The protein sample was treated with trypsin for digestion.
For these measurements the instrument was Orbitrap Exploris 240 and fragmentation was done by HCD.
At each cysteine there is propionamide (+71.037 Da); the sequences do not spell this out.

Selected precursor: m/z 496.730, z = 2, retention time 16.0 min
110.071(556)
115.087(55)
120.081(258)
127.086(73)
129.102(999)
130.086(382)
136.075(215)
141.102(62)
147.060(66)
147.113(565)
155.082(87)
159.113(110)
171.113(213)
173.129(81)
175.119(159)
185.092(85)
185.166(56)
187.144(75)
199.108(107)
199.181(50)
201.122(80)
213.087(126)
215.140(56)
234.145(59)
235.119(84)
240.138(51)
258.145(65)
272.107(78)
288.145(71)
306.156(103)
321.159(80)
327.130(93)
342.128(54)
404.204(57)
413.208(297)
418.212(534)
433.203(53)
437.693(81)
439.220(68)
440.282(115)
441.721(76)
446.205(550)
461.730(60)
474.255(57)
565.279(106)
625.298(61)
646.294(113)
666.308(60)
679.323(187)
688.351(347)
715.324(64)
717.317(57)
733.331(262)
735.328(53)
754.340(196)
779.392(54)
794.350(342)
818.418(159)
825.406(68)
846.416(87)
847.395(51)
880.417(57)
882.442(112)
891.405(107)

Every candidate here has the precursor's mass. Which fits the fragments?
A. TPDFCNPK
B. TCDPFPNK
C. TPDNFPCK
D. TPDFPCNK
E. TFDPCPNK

C. For the b and y ions, the match counts are 6 for A, 3 for B, 9 for C, 6 for D and 3 for E.

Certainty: 0.99
Peak assignments: 120.08 imm. F | 129.10 y1-18 | 130.09 y1-17 | 147.11 y1 | 171.11 a2 | 199.11 b2 | 321.16 y2 | 327.13 int. PDN | 418.21 y3 | 437.69 y7-17^2+ | 446.21 y7^2+ | 565.28 y4 | 679.32 y5 | 794.35 y6 | 891.41 y7